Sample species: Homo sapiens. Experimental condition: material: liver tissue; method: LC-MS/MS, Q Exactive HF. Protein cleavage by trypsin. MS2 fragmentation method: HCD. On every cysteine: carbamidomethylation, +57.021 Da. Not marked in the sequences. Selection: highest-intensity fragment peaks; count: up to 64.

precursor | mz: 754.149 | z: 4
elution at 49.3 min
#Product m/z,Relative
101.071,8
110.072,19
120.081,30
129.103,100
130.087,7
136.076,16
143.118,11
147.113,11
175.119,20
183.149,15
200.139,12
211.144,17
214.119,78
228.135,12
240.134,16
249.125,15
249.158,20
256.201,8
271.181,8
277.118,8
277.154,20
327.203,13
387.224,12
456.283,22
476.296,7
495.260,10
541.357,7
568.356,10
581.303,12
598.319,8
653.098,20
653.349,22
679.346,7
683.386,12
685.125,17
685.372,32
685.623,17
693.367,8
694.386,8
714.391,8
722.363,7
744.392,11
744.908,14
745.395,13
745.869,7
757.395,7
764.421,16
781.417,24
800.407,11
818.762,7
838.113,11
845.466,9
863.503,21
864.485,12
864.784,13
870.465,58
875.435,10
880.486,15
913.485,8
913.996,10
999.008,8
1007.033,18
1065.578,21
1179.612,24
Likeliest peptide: FEKPLEEKGEGGEFSVDRPIIDRPIR
Confidence in the match: near certain, 99%
PTMs: none; Molecular formula: C134H213N37O42; Monoisotopic mass: 3012.5669 Da; Share of listed intensity explained: 36%; Source protein: SERPINE1 mRNA-binding protein 1 (SERBP1, Q8NC51); Location: 138-163; Neutral mass: 3012.567 Da
Peaks accounted for: 120.081: imm. F, 175.119: y1, 249.125: a2, 271.181: y4^2, 277.118: b2, 327.203: y8^3, 541.357: y4, 568.356: y9^2, 598.319: b5-17, 653.098: y23^4, 653.349: y23^4 iso1, 685.125: y24^4, 685.372: y24^4 iso1, 685.623: y24^4 iso2, 714.391: y19^3, 744.392: b6, 757.395: y20^3, 800.407: y21^3, 838.113: y22^3, 870.465: y23^3, 913.996: y16^2, 1007.033: y18^2, 1179.612: b21^2